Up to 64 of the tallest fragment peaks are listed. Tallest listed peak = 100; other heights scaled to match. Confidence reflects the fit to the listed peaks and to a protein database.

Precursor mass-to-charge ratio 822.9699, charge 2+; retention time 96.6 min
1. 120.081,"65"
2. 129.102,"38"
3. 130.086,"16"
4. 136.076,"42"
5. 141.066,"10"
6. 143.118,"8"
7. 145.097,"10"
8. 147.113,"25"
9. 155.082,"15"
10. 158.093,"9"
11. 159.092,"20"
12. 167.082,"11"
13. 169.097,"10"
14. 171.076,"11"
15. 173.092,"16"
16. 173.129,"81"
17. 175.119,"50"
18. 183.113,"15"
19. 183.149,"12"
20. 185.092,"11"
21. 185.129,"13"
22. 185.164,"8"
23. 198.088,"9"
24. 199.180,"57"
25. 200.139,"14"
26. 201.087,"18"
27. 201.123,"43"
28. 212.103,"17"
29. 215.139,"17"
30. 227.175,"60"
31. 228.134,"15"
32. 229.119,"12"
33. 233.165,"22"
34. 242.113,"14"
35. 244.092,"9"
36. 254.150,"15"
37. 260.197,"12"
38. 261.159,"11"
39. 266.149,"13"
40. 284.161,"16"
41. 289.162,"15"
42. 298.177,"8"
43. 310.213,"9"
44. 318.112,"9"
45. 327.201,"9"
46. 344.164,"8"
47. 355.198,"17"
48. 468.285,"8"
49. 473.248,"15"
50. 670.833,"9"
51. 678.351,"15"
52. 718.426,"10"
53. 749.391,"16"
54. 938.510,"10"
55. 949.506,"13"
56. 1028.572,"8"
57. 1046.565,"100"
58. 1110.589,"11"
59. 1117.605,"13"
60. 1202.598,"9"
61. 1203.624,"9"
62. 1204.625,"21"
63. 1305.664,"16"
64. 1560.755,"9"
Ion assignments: 175.119 is y1, 678.351 is y6, 749.391 is y7, 949.506 is y9, 1046.565 is y10, 1117.605 is y11, 1204.625 is y12, 1305.664 is y13, 227.175 is b2, 158.093 is y1-NH3, 473.248 is y4-NH3, 199.180 is a2, 298.177 is internal-PSL, 120.081 is imm F
Peptide call: LLLTSAPSLATSPAFR, probability 99%
PTMs: none
Chemical formula: C75H125N19O22
Theoretical neutral mass: 1643.9247 Da
Mass error: +0.4 ppm
Share of listed intensity explained: 37%
Backbone bonds with an ion: 9 of 15
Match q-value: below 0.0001
From protein: Alpha-N-acetylglucosaminidase (NAGLU, P54802)
Residues: 542-557
Taxon: Homo sapiens
Observed mass: 1643.925 Da

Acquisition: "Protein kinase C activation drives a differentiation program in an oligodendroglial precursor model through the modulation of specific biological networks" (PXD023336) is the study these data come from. Taxon: Homo sapiens. Experimental condition: strain: MO3.13 oligodendroglial cell line; material: cells; treatment: untreated control; medium: DMEM high glucose with 10% FBS. Proteolysis: trypsin. The fragmentation method was HCD, and the measurements were made on Q Exactive.